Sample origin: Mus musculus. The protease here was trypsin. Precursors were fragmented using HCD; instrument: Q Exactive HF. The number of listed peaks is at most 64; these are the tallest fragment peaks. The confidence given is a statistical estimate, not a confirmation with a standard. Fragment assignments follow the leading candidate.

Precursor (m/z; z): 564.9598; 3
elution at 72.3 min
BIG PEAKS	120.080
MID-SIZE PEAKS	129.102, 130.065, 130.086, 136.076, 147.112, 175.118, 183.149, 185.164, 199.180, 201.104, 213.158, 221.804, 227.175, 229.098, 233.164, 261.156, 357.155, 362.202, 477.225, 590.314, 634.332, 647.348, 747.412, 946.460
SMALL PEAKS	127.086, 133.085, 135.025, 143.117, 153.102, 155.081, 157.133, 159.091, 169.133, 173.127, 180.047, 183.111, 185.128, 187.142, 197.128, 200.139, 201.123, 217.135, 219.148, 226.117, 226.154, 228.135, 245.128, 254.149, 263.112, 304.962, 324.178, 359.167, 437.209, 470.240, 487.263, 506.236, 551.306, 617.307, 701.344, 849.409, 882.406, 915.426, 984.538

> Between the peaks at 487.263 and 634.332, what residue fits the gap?
A gap of 147.069 fits phenylalanine (F), residue mass 147.068.

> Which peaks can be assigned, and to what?
Imm-F (120.080), b5 (634.332), y1-H2O (129.102), b6 (747.412), y4 (477.225), y1 (147.112), y5 (590.314), y8 (946.460), y3 (362.202), y1-NH3 (130.086), internal PMQ (357.155), y2 (261.156), internal PM-CO (201.104), internal PM (229.098), b4 (487.263), b2 (226.154), y6-NH3 (701.344), y7 (849.409), internal PFNF (506.236), internal PF (245.128), internal PFN (359.167), b5-NH3 (617.307), b4-NH3 (470.240)

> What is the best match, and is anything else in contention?
- KPFNFLPMQIN(+0.98)TNK, very high

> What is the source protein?
Pericentriolar material 1 protein (Pcm1, Q9R0L6), residues 139 to 152.